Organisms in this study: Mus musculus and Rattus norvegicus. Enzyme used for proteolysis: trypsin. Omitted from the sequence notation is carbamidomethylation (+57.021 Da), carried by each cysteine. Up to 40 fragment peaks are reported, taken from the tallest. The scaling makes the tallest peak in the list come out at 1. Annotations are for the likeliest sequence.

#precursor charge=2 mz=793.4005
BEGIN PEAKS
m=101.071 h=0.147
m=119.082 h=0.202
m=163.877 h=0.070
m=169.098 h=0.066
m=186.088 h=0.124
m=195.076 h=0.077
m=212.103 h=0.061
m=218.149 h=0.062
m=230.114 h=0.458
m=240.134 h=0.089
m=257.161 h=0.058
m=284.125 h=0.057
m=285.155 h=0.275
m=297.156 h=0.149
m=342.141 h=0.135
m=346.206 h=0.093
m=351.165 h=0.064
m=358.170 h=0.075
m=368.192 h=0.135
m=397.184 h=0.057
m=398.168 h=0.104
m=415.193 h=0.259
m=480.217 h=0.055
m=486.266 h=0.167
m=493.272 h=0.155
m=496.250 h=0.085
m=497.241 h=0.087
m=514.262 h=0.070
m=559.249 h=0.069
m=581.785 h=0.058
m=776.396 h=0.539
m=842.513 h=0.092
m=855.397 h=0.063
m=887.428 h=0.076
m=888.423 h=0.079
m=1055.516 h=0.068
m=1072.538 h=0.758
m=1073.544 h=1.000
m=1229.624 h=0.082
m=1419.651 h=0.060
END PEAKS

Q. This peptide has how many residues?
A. 15 residues long.

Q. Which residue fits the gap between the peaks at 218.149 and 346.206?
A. The difference is 128.057, which corresponds to glutamine (Q), residue mass 128.059.

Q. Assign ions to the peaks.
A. 218.149 is y2 +AK, 346.206 is y3 +Q, 493.272 is y4 +F, 776.396 is y7 +PAD, 1072.538 is y10 +PAQ, 230.114 is b2 +TQ, 358.170 is b3 +Q, 415.193 is b4 +G, 514.262 is b5 +V, 887.428 is y8-NH3, 1055.516 is y10-NH3, 212.103 is b2-H2O, 397.184 is b4-H2O, 398.168 is b4-NH3, 496.250 is b5-H2O, 497.241 is b5-NH3, 486.266 is a5, 169.098 is internal PA, 186.088 is internal QG, 284.125 is internal PAD, 285.155 is internal QGV, 297.156 is internal PAQ, 368.192 is internal AQPA, 559.249 is internal PADFQ, 101.071 is immonium Q, 1073.544 is y10 iso1

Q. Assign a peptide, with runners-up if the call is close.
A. TQQGVPAQPADFQAK (prob. 0.99)

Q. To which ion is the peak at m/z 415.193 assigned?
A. The ion observed at m/z 415.193 is b4. It represents the first 4 residues (TQQG), charge 1+.

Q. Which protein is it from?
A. Receptor-type tyrosine-protein phosphatase F (Ptprf, Q64604, Rattus norvegicus), residues 507 to 521 (shared; other genes: 1).

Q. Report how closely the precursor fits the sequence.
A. Theoretical m/z = 793.4021, thus error = -2.0 ppm.

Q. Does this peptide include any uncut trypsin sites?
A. No site was missed.